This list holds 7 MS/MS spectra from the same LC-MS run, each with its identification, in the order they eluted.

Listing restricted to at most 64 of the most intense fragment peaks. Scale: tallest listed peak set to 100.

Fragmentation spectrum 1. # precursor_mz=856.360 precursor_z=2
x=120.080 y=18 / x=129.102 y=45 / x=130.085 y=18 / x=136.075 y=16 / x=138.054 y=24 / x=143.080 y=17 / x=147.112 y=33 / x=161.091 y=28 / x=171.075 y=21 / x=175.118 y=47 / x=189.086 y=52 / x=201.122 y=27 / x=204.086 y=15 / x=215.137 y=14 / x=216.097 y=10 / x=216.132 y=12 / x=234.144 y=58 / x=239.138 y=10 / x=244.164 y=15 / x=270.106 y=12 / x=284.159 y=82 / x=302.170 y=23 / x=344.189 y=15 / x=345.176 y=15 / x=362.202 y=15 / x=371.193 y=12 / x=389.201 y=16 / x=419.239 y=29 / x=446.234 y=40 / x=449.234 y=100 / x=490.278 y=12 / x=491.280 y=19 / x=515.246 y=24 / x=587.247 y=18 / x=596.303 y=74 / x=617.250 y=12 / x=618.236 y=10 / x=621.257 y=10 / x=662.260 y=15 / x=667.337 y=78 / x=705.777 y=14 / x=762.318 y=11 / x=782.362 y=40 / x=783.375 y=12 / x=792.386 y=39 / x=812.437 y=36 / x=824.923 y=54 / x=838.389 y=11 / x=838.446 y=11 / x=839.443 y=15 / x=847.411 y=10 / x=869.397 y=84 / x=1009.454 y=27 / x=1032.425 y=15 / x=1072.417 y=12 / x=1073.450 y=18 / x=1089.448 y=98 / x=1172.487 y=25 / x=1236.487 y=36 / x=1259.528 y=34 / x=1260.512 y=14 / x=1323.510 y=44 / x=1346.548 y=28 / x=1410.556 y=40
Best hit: STLSSM[Oxidation]GM[Dioxidation]SDAFSQSK
P(correct): 90%
Other candidates: n/a
Mods: oxidation on M6 and dioxidation on M8
Peak identities: 147.112 y1 +K, 234.144 y2 +S, 362.202 y3 +Q, 449.234 y4 +S, 596.303 y5 +F, 667.337 y6 +A, 782.362 y7 +D, 869.397 y8 +S, 1032.425 y9 +M[Dioxidation], 1089.448 y10 +G, 1236.487 y11 +M[Oxidation], 1323.510 y12 +S, 662.260 y12(2+), 1410.556 y13 +S, 705.777 y13(2+), 762.318 y14(2+) +L, 189.086 b2 +ST, 302.170 b3 +L, 389.201 b4 +S, 129.102 y1-18, 130.085 y1-17, 216.132 y2-18, 344.189 y3-18, 345.176 y3-17, 1072.417 y10-17, 1172.487 y11-64, 1346.548 y13-64, 171.075 b2-18, 284.159 b3-18, 371.193 b4-18, 161.091 a2, 201.122 LS internal, 215.137 TL internal, 216.097 SQ internal, 120.080 Imm-F

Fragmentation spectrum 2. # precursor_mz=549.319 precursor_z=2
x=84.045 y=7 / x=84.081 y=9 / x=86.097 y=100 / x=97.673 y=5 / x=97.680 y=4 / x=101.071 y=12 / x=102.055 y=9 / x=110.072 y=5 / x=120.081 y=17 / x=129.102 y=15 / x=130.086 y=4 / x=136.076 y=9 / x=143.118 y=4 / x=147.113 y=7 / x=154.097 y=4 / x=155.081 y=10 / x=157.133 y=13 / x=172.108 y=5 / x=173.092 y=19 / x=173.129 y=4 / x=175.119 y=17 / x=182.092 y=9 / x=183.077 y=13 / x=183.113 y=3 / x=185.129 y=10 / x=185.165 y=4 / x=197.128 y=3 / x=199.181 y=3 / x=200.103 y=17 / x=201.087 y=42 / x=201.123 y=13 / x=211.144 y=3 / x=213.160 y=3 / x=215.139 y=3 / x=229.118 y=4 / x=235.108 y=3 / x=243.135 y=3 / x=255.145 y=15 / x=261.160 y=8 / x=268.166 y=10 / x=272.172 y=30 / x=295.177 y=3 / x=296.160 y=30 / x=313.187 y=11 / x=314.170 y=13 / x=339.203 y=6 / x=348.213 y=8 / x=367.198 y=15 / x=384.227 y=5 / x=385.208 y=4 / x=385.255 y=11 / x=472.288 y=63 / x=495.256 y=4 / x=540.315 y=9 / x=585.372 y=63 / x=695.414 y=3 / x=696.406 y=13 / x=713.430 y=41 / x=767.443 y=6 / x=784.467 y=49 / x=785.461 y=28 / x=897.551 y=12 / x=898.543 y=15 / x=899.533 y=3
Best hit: Q[Deamidated]ALAQISLPR
P(correct): 98%
Other candidates: n/a
Mods: deamidation on Q1
Peak identities: 175.119 y1 +R, 272.172 y2 +P, 385.255 y3 +L, 472.288 y4 +S, 585.372 y5 +I, 713.430 y6 +Q, 784.467 y7 +A, 897.551 y8 +L, 201.087 b2 +Q[Deamidated]A, 314.170 b3 +L, 385.208 b4 +A, 255.145 y2-17, 695.414 y6-18, 696.406 y6-17, 348.213 y6-18(2+), 767.443 y7-17, 384.227 y7-17(2+), 183.077 b2-18, 296.160 b3-18, 367.198 b4-18, 495.256 b5-18, 102.055 a1, 173.092 a2, 540.315 p-18(2+), 157.133 AL-28 internal, 172.108 AQ-28 internal, 173.129 IS-28 internal, 183.113 IS-18 internal, 185.129 AL internal, 200.103 AQ internal, 201.123 IS internal, 211.144 LP internal, 313.187 LAQ internal, 84.045 Imm-Q-17, 86.097 Imm-L/I, 101.071 Imm-Q

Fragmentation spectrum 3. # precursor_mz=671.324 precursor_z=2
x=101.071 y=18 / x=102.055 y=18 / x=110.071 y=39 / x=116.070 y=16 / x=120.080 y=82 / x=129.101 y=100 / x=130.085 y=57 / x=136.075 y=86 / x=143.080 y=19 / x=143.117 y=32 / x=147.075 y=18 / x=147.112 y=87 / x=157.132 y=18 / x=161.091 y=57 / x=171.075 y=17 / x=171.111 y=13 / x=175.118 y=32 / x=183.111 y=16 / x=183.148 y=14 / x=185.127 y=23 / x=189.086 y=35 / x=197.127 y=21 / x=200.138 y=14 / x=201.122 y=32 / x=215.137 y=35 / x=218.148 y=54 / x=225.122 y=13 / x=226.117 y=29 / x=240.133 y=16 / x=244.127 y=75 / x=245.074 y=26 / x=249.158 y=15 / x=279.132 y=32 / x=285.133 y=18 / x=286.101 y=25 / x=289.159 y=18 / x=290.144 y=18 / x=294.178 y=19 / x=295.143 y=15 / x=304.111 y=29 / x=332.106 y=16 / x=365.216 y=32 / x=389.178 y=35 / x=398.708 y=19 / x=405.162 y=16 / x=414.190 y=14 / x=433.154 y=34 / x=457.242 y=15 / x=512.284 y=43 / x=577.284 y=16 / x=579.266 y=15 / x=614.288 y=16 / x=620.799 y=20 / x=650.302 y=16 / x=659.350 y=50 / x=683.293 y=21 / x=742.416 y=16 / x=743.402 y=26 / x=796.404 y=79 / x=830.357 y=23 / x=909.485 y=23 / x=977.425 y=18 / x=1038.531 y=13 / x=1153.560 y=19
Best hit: TSDQ[Deamidated]IHFFFAK
P(correct): 99%
Other candidates: n/a
Mods: deamidation on Q4
Peak identities: 147.112 y1 +K, 218.148 y2 +A, 365.216 y3 +F, 512.284 y4 +F, 659.350 y5 +F, 796.404 y6 +H, 398.708 y6(2+), 909.485 y7 +I, 1038.531 y8 +Q[Deamidated], 1153.560 y9 +D, 577.284 y9(2+), 620.799 y10(2+) +S, 189.086 b2 +TS, 304.111 b3 +D, 433.154 b4 +Q[Deamidated], 683.293 b6 +IH, 830.357 b7 +F, 977.425 b8 +F, 129.101 y1-18, 130.085 y1-17, 200.138 y2-18, 201.122 y2-17, 171.075 b2-18, 286.101 b3-18, 161.091 a2, 405.162 a4, 245.074 DQ[Deamidated] internal, 285.133 HF internal, 295.143 FF internal, 332.106 SDQ[Deamidated] internal, 579.266 HFFF internal, 110.071 Imm-H, 120.080 Imm-F

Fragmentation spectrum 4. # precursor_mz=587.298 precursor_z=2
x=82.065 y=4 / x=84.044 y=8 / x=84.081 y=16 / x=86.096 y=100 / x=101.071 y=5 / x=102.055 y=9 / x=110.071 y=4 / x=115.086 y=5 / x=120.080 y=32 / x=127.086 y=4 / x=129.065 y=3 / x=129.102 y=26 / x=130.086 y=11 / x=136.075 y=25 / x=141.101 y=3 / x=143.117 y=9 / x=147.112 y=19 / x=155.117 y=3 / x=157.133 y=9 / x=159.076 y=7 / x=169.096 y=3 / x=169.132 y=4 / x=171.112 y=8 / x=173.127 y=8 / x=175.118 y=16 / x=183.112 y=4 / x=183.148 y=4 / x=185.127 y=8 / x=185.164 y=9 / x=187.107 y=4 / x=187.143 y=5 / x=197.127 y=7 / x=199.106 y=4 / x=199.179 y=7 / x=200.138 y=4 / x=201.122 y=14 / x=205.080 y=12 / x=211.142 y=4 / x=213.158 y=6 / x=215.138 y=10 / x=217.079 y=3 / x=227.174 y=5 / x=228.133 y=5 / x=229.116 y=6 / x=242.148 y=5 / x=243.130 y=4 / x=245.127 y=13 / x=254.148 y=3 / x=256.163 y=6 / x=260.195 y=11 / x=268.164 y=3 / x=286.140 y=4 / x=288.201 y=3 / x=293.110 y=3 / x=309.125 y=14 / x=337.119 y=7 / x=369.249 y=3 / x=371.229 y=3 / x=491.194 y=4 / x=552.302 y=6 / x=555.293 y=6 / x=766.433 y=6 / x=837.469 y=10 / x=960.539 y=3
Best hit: [Delta:H(2)C(2)]-M[Oxidation]YATIYELK
P(correct): 85%
Other candidates: none of these (15%)
Mods: an acetaldehyde adduct on the N-terminus and oxidation on M1
Peak identities: 147.112 y1 +K, 260.195 y2 +L, 552.302 y4 +YE, 766.433 y6 +TI, 837.469 y7 +A, 337.119 b2 +[Delta:H(2)C(2)]-M[Oxidation]Y, 129.102 y1-18, 130.086 y1-17, 371.229 y3-18, 491.194 b4-18, 309.125 a2, 555.293 p-64(2+), 84.044 Imm-E-18, 84.081 Imm-K-17, 86.096 Imm-L/I, 102.055 Imm-E, 136.075 Imm-Y

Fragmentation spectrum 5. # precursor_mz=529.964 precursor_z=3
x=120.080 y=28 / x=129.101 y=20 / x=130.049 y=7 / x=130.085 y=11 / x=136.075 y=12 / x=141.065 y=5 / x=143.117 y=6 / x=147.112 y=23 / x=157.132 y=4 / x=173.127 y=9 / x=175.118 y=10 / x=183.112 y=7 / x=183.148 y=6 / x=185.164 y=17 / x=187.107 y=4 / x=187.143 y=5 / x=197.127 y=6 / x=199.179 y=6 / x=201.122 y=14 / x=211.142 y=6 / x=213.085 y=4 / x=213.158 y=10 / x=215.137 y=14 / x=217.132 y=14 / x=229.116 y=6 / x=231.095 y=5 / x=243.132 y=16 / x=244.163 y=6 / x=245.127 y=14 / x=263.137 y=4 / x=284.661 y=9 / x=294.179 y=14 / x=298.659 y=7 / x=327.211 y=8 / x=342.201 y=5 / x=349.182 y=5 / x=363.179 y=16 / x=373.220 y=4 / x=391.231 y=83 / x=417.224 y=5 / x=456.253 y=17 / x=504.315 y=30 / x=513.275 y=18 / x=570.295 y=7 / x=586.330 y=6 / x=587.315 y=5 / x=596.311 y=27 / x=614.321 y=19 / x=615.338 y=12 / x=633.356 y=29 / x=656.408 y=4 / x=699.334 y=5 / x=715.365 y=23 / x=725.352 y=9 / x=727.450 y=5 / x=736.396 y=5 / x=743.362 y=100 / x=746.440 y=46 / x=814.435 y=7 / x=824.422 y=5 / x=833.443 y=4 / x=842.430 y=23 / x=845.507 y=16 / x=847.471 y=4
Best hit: RVAEGTQ[Deamidated]VLELPFK
P(correct): 99%
Other candidates: n/a
Mods: deamidation on Q7
Peak identities: 147.112 y1 +K, 294.179 y2 +F, 391.231 y3 +P, 504.315 y4 +L, 633.356 y5 +E, 746.440 y6 +L, 845.507 y7 +V, 327.211 b3 +RVA, 456.253 b4 +E, 513.275 b5 +G, 614.321 b6 +T, 743.362 b7 +Q[Deamidated], 842.430 b8 +V, 129.101 y1-18, 130.085 y1-17, 373.220 y3-18, 120.080 b2-17(2+), 596.311 b6-18, 298.659 b6-18(2+), 725.352 b7-18, 363.179 b7-18(2+), 824.422 b8-18, 586.330 a6, 715.365 a7, 814.435 a8, 183.148 LP-28 internal, 185.164 VL-28 internal, 201.122 Q[Deamidated]V-28 internal, 211.142 LP internal, 213.085 TQ[Deamidated]-18 internal, 213.158 VL internal, 215.137 LE-28 internal, 217.132 PF-28 internal, 229.116 Q[Deamidated]V internal, 231.095 TQ[Deamidated] internal, 243.132 LE internal, 245.127 PF internal, 342.201 Q[Deamidated]VL internal

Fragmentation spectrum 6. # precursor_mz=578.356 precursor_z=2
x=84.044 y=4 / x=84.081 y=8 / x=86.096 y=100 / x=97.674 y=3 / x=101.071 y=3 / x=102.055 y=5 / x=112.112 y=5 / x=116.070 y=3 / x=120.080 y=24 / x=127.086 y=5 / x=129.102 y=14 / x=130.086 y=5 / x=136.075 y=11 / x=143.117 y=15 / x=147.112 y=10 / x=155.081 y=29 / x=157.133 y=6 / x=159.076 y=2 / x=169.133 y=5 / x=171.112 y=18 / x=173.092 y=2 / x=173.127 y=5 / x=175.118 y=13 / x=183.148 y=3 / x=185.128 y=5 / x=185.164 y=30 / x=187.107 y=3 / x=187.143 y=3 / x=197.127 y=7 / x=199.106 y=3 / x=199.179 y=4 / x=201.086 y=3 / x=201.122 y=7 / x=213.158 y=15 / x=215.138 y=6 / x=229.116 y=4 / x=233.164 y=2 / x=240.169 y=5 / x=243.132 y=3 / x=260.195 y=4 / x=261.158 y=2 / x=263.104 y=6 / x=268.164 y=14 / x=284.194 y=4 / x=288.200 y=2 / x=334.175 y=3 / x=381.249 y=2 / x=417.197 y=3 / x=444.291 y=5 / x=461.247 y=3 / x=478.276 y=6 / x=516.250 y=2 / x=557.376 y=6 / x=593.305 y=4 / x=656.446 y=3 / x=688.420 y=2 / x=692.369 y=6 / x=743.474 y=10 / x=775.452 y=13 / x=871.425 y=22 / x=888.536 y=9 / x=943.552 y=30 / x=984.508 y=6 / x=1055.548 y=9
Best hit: [Delta:H(2)C(2)]-AGIISTVEVLK
P(correct): 85%
Other candidates: none of these (15%)
Mods: an acetaldehyde adduct on the N-terminus
Peak identities: 147.112 y1 +K, 260.195 y2 +L, 688.420 y6, 775.452 y7 +S, 888.536 y8 +I, 155.081 b2 +[Delta:H(2)C(2)]-AG, 268.164 b3 +I, 381.249 b4 +I, 129.102 y1-18, 130.086 y1-17, 127.086 a2, 240.169 a3, 284.194 GII internal, 417.197 STVE internal, 84.044 Imm-E-18, 84.081 Imm-K-17, 86.096 Imm-L/I, 102.055 Imm-E

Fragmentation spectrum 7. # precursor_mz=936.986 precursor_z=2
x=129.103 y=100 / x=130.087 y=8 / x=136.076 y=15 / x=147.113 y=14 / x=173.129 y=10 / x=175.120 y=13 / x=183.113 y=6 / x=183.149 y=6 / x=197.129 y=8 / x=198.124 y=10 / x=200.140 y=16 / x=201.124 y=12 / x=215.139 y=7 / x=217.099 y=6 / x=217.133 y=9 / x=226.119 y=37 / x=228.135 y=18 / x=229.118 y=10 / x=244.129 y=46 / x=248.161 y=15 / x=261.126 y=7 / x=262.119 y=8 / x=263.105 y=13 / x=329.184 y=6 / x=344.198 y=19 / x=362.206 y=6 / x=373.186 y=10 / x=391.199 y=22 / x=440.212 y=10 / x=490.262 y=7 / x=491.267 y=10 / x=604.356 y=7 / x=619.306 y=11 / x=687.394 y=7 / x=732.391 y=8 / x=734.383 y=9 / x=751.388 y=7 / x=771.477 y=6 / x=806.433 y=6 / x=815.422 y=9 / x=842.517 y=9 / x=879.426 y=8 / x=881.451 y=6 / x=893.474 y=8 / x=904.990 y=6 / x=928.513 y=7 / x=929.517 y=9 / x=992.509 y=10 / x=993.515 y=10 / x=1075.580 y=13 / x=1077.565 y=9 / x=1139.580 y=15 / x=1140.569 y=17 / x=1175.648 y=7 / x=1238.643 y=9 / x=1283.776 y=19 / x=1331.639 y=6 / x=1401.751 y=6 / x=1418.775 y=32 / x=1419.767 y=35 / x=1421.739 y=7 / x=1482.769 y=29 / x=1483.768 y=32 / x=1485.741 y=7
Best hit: FN[Deamidated]KPFVFLM[Oxidation]IEQNTK
P(correct): 95%
Other candidates: n/a
Mods: deamidation on N2 and oxidation on M9
Peak identities: 147.113 y1 +K, 248.161 y2 +T, 362.206 y3 +N, 490.262 y4 +Q, 619.306 y5 +E, 732.391 y6 +I, 879.426 y7 +M[Oxidation], 440.212 y7(2+), 992.509 y8 +L, 1139.580 y9 +F, 1238.643 y10 +V, 1482.769 y12 +PF, 263.105 b2 +FN[Deamidated], 391.199 b3 +K, 734.383 b6 +PFV, 881.451 b7 +F, 129.103 y1-18, 130.087 y1-17, 815.422 y7-64, 928.513 y8-64, 1075.580 y9-64, 1418.775 y12-64, 373.186 b3-18, 904.990 p-64(2+), 344.198 PFV internal, 491.267 PFVF internal, 751.388 PFVFLM[Oxidation] internal, 993.515 y8 13C, 1419.767 y12-64 13C, 1483.768 y12 13C

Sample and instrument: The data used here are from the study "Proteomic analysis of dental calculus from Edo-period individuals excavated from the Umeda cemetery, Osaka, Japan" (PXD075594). Sampled organism(s): Homo sapiens. Palaeoproteomic analysis of dental calculus from premodern commoners buried in an urban cemetery, used to identify dietary proteins and assess the accessibility of food items. Calculus from each individual was extracted separately, and EDTA and pellet fractions were analysed by LC-MS/MS alongside bone collagen stable isotope analysis. Proteins were cut into peptides with trypsin. Mass spectrometer: Q Exactive Plus. Fragmentation method: HCD.